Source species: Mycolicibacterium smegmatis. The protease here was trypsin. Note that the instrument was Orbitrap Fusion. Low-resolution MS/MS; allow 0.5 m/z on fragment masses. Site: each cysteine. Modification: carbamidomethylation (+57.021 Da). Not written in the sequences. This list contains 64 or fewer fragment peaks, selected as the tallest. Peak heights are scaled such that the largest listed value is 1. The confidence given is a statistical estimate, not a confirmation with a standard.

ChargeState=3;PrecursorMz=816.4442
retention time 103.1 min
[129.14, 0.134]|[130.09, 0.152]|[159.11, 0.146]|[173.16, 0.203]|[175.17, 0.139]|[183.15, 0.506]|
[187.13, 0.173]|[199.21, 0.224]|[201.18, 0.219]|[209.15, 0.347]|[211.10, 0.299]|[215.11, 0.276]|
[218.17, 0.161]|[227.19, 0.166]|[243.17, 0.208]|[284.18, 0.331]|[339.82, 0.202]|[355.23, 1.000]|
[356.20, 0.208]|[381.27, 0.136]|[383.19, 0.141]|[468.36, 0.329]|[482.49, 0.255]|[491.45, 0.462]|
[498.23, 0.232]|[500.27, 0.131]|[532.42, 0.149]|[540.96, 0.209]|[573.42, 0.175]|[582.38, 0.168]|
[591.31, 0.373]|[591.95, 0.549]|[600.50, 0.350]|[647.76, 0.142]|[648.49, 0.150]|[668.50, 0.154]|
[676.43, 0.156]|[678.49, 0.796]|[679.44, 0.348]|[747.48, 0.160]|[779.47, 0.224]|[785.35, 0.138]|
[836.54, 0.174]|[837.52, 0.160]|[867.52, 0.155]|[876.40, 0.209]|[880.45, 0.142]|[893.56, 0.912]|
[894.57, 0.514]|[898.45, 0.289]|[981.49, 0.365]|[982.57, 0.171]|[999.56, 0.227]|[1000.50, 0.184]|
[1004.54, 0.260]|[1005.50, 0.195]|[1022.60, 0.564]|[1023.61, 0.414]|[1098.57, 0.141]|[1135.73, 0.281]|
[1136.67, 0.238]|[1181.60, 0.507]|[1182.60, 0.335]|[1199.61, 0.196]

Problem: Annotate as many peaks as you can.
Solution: 355.23 is y3 | 893.56 is y9 | 678.49 is y6 | 1022.60 is y10 | 894.57 is y9 13C | 1181.60 is b11-H2O | 183.15 is a2 | 1023.61 is y10 13C | 591.31 is b11-H2O²⁺ | 981.49 is b9-H2O or b19-H2O²⁺ | 600.50 is b11²⁺ | 679.44 is y6 13C | 1182.60 is b11-H2O 13C | 468.36 is y4 | 211.10 is b2 | 898.45 is b8 | 1135.73 is y11 | 1004.54 is y10-H2O | 1136.67 is y11 13C | 999.56 is b9 | 779.47 is y7 | 201.18 is y2-NH3 | 356.20 is y3 13C | 339.82 is y6²⁺ | 1199.61 is b11 | 1005.50 is y10-H2O 13C | 1000.50 is b9 13C | 836.54 is y8 | 218.17 is y2 | 130.09 is y1-NH3 | 159.11 is Imm-W | 880.45 is b8-H2O | 1098.57 is b10 | 381.27 is b4 | 129.14 is y1-H2O

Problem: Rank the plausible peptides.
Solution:
  LPIGDDWTTVTLLEGGTPLIHAK (98%)

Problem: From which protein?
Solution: Threonine synthase (thrC, A0R220), residues 23 to 45.

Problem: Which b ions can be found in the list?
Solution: b2, b4, b8, b9, b10 and b11.

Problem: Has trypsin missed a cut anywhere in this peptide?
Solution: None were missed.

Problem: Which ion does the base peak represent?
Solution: m/z 355.23 represents y3, namely the last 3 residues (HAK), charge 1+.